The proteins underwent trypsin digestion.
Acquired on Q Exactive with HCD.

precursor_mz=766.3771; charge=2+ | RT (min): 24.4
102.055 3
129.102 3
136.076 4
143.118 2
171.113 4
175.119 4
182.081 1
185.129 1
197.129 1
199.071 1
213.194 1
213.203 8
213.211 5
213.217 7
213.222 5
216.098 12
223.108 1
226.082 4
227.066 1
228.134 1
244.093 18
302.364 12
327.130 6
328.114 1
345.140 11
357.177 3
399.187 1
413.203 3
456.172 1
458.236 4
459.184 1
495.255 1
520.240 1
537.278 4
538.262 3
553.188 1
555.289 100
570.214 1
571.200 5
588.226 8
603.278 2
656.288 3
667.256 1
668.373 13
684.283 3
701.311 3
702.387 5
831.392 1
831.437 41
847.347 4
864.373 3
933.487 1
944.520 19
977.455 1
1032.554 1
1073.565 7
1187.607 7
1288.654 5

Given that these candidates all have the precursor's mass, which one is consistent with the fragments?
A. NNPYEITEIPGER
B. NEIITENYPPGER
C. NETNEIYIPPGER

C, NETNEIYIPPGER. Match counts for b and y ions: 2 for A, 7 for B and 16 for C.

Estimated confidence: very strong
Ion assignments: 102.055 -> Imm-E; 136.076 -> Imm-Y; 175.119 -> y1; 216.098 -> a2; 226.082 -> b2-18; 227.066 -> b2-17; 244.093 -> b2; 327.130 -> b3-18; 328.114 -> b3-17; 345.140 -> b3; 357.177 -> int(NEI); 458.236 -> y4; 459.184 -> b4; 520.240 -> int(NEIY); 538.262 -> y5-17; 555.289 -> y5; 570.214 -> b5-18; 571.200 -> b5-17; 588.226 -> b5; 668.373 -> y6; 684.283 -> b6-17; 701.311 -> b6; 831.437 -> y7; 847.347 -> b7-17; 864.373 -> b7; 944.520 -> y8; 977.455 -> b8; 1073.565 -> y9; 1187.607 -> y10; 1288.654 -> y11